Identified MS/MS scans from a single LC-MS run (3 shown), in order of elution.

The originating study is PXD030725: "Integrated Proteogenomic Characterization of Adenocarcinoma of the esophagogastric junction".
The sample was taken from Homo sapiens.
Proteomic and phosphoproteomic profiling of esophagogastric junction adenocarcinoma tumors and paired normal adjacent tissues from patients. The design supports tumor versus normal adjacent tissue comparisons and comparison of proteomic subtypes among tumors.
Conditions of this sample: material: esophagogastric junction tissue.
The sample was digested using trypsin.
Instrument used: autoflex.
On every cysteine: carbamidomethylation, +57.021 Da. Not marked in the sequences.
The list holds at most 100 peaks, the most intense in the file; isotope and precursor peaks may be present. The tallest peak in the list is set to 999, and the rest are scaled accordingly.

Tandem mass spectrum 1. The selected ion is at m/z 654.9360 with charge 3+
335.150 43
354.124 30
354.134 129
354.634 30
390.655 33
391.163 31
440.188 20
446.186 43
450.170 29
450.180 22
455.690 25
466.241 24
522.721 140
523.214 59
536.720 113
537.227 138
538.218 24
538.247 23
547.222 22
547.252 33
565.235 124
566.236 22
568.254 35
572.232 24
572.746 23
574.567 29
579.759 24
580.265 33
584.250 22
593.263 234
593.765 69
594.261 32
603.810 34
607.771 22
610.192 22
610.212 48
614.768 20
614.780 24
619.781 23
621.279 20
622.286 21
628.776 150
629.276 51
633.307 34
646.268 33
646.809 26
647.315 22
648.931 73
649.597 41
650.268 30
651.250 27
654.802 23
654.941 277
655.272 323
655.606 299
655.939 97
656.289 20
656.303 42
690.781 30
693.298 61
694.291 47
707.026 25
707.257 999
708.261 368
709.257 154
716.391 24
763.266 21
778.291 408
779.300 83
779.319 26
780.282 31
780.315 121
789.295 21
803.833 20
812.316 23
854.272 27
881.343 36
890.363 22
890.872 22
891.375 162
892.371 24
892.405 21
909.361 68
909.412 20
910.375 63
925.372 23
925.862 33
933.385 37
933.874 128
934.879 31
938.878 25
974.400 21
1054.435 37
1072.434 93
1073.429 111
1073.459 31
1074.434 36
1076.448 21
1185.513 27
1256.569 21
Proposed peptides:
1. PSGDAHQSEYIAPCDCR - high
Modifications: only the fixed ones
Theoretical neutral mass: 1961.7996 Da
Backbone bonds with an ion: 13 of 16
Protein match: Xaa-Pro aminopeptidase 1 (XPNPEP1, Q9NQW7)
Taxon: Homo sapiens
Cleavage: one end was not made by the enzyme
Fragment assignments: 335.150: y2 | 450.180: y3 | 610.212: y4 | 707.257: y5 | 354.134: y5++ | 778.291: y6 | 891.375: y7 | 446.186: y7++ | 1054.435: y8 | 803.833: y13++ | 574.567: y14+++ | 933.385: y16++ | 565.235: b6 | 693.298: b7 | 780.315: b8 | 909.361: b9 | 1072.434: b10 | 536.720: b10++ | 1185.513: b11 | 593.263: b11++ | 1256.569: b12 | 628.776: b12++ | 690.781: y11-H2O++ | 881.343: y15-NH3++ | 547.222: b6-H2O | 584.250: b11-H2O++ | 619.781: b12-H2O++ | 648.931: parent-H2O+++ | 654.941: parent+++ | 354.634: y5++ 13C | 566.236: b6 13C | 593.765: b11++ 13C | 594.261: b11++ 13C2 | 629.276: b12++ 13C | 655.272: parent+++ 13C | 655.606: parent+++ 13C2 | 655.939: parent+++ 13C3 | 708.261: y5 13C | 779.300: y6 13C | 892.371: y7 13C | 1073.429: b10 13C | 1074.434: b10 13C2

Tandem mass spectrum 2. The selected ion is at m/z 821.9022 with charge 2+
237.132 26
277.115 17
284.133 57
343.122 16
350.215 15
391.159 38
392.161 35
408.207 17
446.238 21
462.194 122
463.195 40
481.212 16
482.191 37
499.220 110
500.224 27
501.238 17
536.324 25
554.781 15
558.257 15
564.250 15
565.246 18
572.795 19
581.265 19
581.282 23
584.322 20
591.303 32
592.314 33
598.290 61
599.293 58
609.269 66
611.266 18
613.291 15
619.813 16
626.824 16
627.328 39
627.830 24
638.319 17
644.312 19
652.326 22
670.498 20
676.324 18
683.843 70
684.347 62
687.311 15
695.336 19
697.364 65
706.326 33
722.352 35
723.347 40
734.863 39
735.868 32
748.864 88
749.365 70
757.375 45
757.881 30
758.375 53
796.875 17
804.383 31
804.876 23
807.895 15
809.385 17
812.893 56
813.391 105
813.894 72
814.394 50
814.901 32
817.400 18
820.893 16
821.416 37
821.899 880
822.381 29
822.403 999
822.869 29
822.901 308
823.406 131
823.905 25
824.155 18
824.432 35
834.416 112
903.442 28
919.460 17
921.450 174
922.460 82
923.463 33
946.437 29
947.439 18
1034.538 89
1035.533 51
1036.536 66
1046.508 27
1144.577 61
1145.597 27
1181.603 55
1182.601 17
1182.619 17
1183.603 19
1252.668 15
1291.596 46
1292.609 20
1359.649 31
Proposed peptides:
1. FENAFLSHVVSQHQ - high
Modifications: none
Theoretical neutral mass: 1641.7900 Da
Backbone bonds with an ion: 11 of 13
Protein match: ATP synthase F(1) complex subunit alpha, mitochondrial (ATP5F1A, P25705)
Taxon: Homo sapiens
Cleavage: one end was not made by the enzyme
Fragment assignments: 284.133: y2 | 499.220: y4 | 598.290: y5 | 697.364: y6 | 834.416: y7 | 921.450: y8 | 1034.538: y9 | 1181.603: y10 | 591.303: y10++ | 626.824: y11++ | 683.843: y12++ | 277.115: b2 | 391.159: b3 | 462.194: b4 | 609.269: b5 | 722.352: b6 | 809.385: b7 | 946.437: b8 | 1144.577: b10 | 572.795: b10++ | 1359.649: b12 | 748.864: b13++ | 481.212: y4-H2O | 482.191: y4-NH3 | 581.265: y5-NH3 | 817.400: y7-NH3 | 903.442: y8-H2O | 812.893: parent-H2O++ | 813.391: parent-NH3++ | 821.899: parent++ | 237.132: internal HV | 446.238: internal NAFL | 463.195: b4 13C | 500.224: y4 13C | 684.347: y12++ 13C | 749.365: b13++ 13C | 813.894: parent-NH3++ 13C | 814.394: parent-NH3++ 13C2 | 814.901: parent-NH3++ 13C3 | 822.403: parent++ 13C | 822.901: parent++ 13C2 | 823.406: parent++ 13C3 | 922.460: y8 13C | 923.463: y8 13C2 | 947.439: b8 13C | 1035.533: y9 13C | 1036.536: y9 13C2 | 1182.601: y10 13C | 1183.603: y10 13C2

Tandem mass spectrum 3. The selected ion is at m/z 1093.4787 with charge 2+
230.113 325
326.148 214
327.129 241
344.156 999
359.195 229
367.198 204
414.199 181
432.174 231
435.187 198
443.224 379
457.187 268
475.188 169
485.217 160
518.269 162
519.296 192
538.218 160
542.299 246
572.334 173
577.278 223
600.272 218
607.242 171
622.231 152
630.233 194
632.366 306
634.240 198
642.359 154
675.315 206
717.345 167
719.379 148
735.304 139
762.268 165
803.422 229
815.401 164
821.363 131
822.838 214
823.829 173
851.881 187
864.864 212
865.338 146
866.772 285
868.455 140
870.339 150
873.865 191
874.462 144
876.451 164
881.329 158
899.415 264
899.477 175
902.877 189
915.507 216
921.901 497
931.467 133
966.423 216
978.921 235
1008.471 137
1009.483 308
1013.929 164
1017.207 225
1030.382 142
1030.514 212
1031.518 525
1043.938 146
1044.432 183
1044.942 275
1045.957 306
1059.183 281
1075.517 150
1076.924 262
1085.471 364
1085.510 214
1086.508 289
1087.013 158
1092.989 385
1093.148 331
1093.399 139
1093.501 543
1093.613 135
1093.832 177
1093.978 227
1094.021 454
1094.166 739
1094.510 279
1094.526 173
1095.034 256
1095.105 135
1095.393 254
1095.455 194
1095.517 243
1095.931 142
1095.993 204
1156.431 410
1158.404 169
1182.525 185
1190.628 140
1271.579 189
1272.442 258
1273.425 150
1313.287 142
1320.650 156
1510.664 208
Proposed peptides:
1. GSTEGSESYEEDPYLVVNPN - fairly high
Modifications: none
Theoretical neutral mass: 2184.9335 Da
Backbone bonds with an ion: 7 of 19
Protein match: DNA replication licensing factor MCM6 (MCM6, Q14566)
Taxon: Homo sapiens
Cleavage: one end was not made by the enzyme
Fragment assignments: 230.113: y2 | 344.156: y3 | 443.224: y4 | 542.299: y5 | 915.507: y8 | 1030.514: y9 | 432.174: b5 | 1156.431: b11 | 326.148: y3-H2O | 327.129: y3-NH3 | 1271.579: y11-NH3 | 630.233: b7-H2O